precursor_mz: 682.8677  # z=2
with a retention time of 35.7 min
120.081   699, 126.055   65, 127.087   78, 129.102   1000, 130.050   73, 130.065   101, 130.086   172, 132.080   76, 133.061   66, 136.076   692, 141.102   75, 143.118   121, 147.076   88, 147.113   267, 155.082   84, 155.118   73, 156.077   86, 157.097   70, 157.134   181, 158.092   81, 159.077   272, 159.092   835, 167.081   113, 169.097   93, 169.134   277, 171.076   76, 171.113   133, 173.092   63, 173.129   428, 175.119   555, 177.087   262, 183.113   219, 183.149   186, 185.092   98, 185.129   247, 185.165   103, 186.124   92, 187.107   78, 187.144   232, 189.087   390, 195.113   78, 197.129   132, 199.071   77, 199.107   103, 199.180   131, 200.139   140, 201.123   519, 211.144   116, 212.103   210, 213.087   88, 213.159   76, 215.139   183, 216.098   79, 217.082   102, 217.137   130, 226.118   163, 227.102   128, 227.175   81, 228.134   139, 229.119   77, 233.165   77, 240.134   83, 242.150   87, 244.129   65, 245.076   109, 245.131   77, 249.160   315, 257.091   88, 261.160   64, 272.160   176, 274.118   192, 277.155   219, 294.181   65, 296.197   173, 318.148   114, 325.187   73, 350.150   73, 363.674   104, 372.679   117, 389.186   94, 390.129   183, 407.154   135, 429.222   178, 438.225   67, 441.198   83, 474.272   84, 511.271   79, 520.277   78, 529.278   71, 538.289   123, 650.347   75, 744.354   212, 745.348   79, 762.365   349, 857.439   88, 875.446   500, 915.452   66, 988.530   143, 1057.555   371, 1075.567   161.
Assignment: KQDTTSTIISIAS
Chance of being right: 80%
Observed mass: 1363.721 Da
What each peak is: y2-H2O (159.077); y2 (177.087); b2-NH3 (240.134); y3-H2O (272.160); b7-H2O^2 (372.679); b8-H2O^2 (429.222); b8^2 (438.225); b10-H2O^2 (529.278); b10^2 (538.289); b7-H2O (744.354); b7-NH3 (745.348); b7 (762.365); b8-H2O (857.439); b8 (875.446); b9 (988.530); b10-H2O (1057.555); b10 (1075.567)

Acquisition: The sample was taken from Mus musculus. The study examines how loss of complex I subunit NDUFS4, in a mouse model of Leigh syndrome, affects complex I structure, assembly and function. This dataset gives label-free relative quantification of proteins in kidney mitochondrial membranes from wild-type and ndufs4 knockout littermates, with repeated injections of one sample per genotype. Kidney mitochondrial membranes (20 µg) digested with trypsin in 0.5% deoxycholate for 48 h; deoxycholate removed by ethyl acetate extraction; nano C18 reverse-phase LC, 84 min gradient; Q Exactive Plus, HCD top-10 DDA, label-free. The enzyme used for digestion was trypsin. The method of fragmentation was HCD.